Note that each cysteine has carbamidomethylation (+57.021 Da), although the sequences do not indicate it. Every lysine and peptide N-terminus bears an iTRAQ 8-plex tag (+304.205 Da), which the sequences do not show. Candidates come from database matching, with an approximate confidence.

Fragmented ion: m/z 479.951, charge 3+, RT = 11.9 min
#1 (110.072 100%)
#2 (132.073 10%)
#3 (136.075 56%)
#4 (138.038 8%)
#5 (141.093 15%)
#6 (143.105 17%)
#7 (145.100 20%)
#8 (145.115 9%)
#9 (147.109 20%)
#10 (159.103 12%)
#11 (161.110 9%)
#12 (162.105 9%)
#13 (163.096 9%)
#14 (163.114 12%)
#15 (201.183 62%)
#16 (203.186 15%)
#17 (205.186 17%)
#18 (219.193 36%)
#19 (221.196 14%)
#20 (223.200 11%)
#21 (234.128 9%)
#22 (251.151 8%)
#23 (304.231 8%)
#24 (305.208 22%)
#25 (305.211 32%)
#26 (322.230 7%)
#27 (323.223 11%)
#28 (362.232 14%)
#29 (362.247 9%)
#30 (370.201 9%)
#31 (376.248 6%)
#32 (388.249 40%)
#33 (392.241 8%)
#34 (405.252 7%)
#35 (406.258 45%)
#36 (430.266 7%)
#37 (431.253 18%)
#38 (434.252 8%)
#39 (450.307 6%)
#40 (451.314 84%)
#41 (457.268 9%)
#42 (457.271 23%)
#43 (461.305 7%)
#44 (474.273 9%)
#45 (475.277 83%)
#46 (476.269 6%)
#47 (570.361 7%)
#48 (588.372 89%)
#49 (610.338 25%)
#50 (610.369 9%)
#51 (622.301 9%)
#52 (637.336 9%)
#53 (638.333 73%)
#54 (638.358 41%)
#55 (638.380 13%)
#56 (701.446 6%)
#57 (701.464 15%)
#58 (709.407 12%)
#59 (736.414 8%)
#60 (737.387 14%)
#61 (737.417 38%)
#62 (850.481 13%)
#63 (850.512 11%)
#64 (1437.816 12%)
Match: TS[Dehydrated]YVLHK
Confidence in the match: 70%
Could also be: T[Dehydrated]SYVLHK (prob. 20%)
Precursor neutral mass: 1436.831 Da
Peaks accounted for, assuming the first: 110.072 is imm. H | 588.372 is y2 | 451.314 is y1 | 475.277 is b2 | 638.333 is b3 | 136.075 is imm. Y | 406.258 is b1 | 737.417 is b4 | 305.211 is tag ion | 610.338 is a3 | 457.271 is b2-H2O | 701.464 is y3 | 850.512 is b5 | 474.273 is precursor-NH3^3 | 570.361 is y2-H2O

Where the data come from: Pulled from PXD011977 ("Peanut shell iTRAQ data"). Biological source: Arachis hypogaea. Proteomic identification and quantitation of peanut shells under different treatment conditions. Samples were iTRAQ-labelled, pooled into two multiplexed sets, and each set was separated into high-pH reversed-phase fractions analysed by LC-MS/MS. Experimental condition: run type: fraction series; material: shell; extract: high-pH reversed-phase peptide fraction; itraq channels: mixed treatment conditions. The proteins had been digested by trypsin. Note that the instrument was TripleTOF 5600.